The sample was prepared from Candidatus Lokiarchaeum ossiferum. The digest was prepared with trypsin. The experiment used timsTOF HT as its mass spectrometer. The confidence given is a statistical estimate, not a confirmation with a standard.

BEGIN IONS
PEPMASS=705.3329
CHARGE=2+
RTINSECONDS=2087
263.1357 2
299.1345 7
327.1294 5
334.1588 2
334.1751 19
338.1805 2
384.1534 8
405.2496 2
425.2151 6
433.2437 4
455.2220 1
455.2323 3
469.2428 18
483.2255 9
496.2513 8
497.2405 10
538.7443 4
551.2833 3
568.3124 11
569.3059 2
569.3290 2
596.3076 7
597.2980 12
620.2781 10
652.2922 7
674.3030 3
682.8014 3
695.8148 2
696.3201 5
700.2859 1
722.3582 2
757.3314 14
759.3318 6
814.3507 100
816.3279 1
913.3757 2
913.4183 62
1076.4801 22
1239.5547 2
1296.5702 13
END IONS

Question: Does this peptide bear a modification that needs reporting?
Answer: Yes, it carries carbamidomethylation on C7.

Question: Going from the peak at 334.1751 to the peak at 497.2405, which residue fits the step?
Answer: The distance between the peaks is 163.0654, which fits the residue mass of tyrosine (Y), 163.0633.

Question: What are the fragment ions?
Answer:
334.1751 b3
338.1805 y2
384.1534 int GYY
425.2151 y3
469.2428 a4
483.2255 int GYYV
496.2513 y4
497.2405 b4
538.7443 y9^2
568.3124 a5
596.3076 b5
597.2980 y5
620.2781 y10^2
696.3201 parent-18^2
757.3314 y6
814.3507 y7
913.4183 y8
1076.4801 y9
1239.5547 y10
1296.5702 y11

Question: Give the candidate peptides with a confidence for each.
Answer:
  IGYYVGC(+57.02)TASYR [99%]

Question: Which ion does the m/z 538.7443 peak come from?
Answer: The peak at m/z 538.7443 is assigned to y9^2, which represents the last 9 residues (YVGCTASYR), charge 2+.

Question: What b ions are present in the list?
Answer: b3, b4 and b5.

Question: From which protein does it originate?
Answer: Dihydromethanophenazine:CoB--CoM heterodisulfide reductase subunit D (NEF87_004857, A0ABY6HYH4), residues 176 to 187.